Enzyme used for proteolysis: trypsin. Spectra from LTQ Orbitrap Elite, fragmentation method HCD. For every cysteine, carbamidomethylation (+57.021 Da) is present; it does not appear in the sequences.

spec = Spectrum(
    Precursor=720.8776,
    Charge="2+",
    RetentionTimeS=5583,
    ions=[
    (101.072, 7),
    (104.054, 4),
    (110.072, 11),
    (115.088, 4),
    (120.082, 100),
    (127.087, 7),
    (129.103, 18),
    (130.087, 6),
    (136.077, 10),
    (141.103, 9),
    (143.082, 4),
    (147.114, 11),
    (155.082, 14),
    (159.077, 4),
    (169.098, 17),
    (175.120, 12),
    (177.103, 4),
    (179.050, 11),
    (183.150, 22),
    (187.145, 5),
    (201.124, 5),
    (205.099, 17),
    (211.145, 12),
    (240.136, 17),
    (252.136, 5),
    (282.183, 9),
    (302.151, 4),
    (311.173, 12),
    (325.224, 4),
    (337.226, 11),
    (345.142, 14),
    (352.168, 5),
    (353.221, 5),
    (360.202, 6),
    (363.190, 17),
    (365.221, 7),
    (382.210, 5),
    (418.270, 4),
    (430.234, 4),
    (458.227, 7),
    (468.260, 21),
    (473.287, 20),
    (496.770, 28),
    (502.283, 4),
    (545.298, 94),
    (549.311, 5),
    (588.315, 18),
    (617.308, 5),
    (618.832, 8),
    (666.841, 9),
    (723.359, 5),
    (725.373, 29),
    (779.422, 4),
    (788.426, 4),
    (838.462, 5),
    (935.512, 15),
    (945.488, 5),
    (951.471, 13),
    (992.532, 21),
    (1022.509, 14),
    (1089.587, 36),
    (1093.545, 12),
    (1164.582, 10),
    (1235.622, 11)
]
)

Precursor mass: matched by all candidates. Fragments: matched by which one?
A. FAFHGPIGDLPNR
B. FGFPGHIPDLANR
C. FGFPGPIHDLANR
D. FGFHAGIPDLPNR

C fits best. Totals of matched b and y ions: 1 for A, 13 for B, 16 for C and 6 for D.

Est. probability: 99%
Peaks accounted for:
- immonium H, 110.072
- immonium F, 120.082
- internal PG-CO, 127.087
- internal PG, 155.082
- y(1), 175.120
- a(2), 177.103
- internal PI-CO, 183.150
- b(2), 205.099
- internal PI, 211.145
- internal PGP, 252.136
- internal GFP, 302.151
- b(3), 352.168
- y(3), 360.202
- y(6)^2, 363.190
- internal PGPI, 365.221
- y(8)^2, 468.260
- y(4), 473.287
- y(9)^2, 496.770
- internal PGPIH, 502.283
- y(10)^2, 545.298
- y(5), 588.315
- internal PGPIHD, 617.308
- y(11)^2, 618.832
- y(6), 725.373
- y(7), 838.462
- y(8), 935.512
- y(9), 992.532
- y(10), 1089.587